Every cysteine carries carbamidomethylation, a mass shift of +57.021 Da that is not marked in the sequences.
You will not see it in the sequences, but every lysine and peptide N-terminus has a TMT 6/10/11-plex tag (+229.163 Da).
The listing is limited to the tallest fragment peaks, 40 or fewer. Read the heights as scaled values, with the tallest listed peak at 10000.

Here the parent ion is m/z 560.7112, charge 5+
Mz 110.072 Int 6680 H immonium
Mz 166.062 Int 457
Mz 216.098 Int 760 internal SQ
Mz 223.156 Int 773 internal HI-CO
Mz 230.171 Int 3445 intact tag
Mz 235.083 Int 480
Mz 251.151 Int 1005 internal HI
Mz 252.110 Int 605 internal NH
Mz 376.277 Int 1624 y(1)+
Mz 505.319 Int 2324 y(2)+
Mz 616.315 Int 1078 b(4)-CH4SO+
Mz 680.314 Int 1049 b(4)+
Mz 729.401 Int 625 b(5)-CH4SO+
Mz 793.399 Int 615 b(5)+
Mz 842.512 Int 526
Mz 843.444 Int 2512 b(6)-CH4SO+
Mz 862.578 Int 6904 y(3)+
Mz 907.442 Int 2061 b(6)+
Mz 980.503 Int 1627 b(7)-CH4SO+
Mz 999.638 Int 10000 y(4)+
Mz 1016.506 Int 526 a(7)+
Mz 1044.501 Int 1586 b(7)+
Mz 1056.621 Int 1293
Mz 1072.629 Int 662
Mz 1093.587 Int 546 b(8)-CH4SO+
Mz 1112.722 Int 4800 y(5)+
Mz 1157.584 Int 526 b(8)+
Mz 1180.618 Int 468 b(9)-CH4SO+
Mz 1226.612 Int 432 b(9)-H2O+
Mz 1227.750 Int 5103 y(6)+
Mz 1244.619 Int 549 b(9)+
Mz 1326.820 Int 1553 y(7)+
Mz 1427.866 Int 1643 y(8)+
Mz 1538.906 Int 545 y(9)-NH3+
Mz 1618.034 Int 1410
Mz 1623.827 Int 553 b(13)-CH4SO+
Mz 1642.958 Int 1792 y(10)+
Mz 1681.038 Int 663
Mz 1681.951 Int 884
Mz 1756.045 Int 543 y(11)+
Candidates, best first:
1. M[Oxidation]ESSINHISQTVDIHKEK (0.99)
Chemical formula: C112[13C]12H206N29[15N]3O38S | Calculated monoisotopic mass: 2798.5205 Da | Precursor mass error: -0.3 ppm | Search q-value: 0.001 | Precursor neutral mass: 2798.520 Da | Stretches of unproven order: M1-S4

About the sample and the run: Source organism: Homo sapiens. Recorded for this sample: strain: iPSC line with NKX2-1 GFP and SFTPC tdTomato reporters; material: iPSC-derived alveolar epithelial type 2 cells; genotype: doxycycline-inducible KRAS G12D in AAVS1; extract: whole proteome; tmt mix: doxycycline vs vehicle. Digestion of the proteins employed trypsin. What were the spectra measured on? Q Exactive HF-X. Fragment m/z values are singly charged equivalents where a charge could be assigned, and as recorded otherwise.